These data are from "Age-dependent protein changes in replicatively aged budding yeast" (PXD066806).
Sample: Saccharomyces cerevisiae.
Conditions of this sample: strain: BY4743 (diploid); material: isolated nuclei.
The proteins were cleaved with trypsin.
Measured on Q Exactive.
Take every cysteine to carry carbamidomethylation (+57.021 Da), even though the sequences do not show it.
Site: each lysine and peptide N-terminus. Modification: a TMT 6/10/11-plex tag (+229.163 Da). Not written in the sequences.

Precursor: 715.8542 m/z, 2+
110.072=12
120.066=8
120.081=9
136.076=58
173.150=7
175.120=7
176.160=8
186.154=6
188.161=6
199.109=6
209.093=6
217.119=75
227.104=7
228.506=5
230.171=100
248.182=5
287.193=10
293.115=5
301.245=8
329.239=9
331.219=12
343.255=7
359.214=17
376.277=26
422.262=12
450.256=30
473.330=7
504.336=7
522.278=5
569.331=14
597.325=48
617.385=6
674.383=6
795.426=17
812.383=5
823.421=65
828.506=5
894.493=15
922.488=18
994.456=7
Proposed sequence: GYFPEVYEPT 0.99
Modified residues: only the fixed ones
Molecular formula: C66[13C]4H96N11[15N]O20
Calculated monoisotopic mass: 1429.6968 Da
Matched intensity: 73%
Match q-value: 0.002
Cleavage: one end was not made by the enzyme
Peaks accounted for:
120.07,y1
217.12,y2
287.19,b1
450.26,b2
597.33,b3
823.42,b5
922.49,b6
199.11,y2-18
422.26,a2
569.33,a3
795.43,a5
894.49,a6
209.09,int(PE-18)
227.10,int(PE)
293.12,int(YE)
120.08,immonium F
136.08,immonium Y
230.17,cleaved tag